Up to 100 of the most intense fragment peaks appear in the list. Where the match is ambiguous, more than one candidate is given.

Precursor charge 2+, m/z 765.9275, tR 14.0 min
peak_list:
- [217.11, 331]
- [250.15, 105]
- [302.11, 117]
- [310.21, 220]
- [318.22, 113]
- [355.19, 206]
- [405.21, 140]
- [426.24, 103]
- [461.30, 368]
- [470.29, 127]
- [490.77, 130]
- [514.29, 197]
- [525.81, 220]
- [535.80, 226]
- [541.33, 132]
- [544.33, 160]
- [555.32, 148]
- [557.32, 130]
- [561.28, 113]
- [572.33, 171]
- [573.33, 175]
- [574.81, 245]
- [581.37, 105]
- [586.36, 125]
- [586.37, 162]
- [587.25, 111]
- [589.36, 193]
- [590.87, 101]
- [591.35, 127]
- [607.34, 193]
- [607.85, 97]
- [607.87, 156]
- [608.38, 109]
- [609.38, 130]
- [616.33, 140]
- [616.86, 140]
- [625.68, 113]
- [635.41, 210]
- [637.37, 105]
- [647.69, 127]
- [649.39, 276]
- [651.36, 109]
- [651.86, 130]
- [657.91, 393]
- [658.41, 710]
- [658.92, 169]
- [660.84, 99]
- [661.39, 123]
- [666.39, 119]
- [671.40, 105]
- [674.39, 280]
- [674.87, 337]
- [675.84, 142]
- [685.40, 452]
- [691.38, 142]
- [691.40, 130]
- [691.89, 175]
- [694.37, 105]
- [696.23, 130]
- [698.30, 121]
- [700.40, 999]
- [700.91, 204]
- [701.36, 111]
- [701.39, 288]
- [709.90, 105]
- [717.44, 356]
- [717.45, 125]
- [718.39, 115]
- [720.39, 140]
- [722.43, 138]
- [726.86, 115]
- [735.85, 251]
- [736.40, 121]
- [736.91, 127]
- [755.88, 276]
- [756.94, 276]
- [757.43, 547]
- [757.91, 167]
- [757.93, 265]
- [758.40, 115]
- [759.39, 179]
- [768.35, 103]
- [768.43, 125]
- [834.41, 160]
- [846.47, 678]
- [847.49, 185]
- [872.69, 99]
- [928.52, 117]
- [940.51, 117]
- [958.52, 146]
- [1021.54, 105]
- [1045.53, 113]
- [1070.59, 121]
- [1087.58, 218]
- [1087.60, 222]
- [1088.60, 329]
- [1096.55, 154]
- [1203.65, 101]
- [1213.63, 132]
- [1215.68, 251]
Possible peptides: {"SEVKQIEKRDSVL": 0.99}
PTMs: none
Formula: C65H115N19O23
Calculated monoisotopic mass: 1529.8413 Da
Precursor mass error: -0.6 ppm
Bonds covered: 9 of 12
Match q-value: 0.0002
Protein match: DnaJ homolog subfamily C member 8 (DNAJC8, O75937)
Protein's organism: Homo sapiens
Neutral mass: 1529.840 Da
Residues the ladder does not order: R9-D10, S11-L13
Matched peaks:
  217.11 b(2)
  318.22 y(3)
  426.24 b(4)-18
  544.33 a(5) or y(9)(2+)
  555.32 b(5)-17
  572.33 b(5)
  589.36 y(5)
  657.91 y(11)(2+)
  685.40 b(6)
  700.40 b(12)(2+) or y(6)-17
  717.44 y(6)
  722.43 y(12)(2+)
  756.94 precursor-18(2+)
  846.47 y(7)
  847.49 y(7) isotope
  1070.59 y(9)-17 or a(9)
  1087.60 y(9)
  1213.63 b(10)
  1215.68 y(10)

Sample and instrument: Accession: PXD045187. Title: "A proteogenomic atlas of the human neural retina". Source species: Homo sapiens. Recorded for this sample: material: neural retina; clinical group: healthy (no visual impairment). Proteins were digested with chymotrypsin. Spectra were acquired on timsTOF Pro 2. Low-resolution MS/MS; allow 0.5 m/z on fragment masses.